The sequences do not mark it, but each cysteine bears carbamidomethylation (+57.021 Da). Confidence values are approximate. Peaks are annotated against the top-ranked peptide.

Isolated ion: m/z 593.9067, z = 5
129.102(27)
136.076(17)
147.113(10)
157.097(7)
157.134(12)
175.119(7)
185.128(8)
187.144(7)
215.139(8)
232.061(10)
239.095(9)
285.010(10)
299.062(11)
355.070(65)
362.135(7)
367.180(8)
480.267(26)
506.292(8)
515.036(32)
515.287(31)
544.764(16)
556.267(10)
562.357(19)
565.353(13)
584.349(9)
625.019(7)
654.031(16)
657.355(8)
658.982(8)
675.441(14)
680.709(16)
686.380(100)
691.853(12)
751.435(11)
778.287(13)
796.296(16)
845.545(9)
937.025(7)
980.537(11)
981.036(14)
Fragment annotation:
- 147.11: y1
- 562.36: y5
- 675.44: y6
- 845.55: y8
- 751.44: y14(2+)
- 937.03: y18(2+)
- 625.02: y18(3+)
- 980.54: y19(2+)
- 654.03: y19(3+)
- 686.38: y20(3+)
- 796.30: b7
- 129.10: y1-H2O
- 362.14: b3-H2O
- 778.29: b7-H2O
- 136.08: imm(Y)
- 981.04: y19(2+) isotope
Peptide matches: {"YSEVDDSLPSGGEKPSKNETGLLSSIKK": "highly likely"}
Modified residues: none
Error: +1.5 ppm
Explained intensity: 46%
Backbone bonds with an ion: 9 of 27
Protein: CTD small phosphatase-like protein 2 (CTDSPL2, Q05D32)
Position in protein: 27-54
Neutral mass: 2964.497 Da
Stretches of unproven order: Y1-S7, G11-K14, P15-T20, G21-L22, S24-K27

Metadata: The material is from Homo sapiens. Cleavage enzyme: trypsin. Fragmentation used: HCD.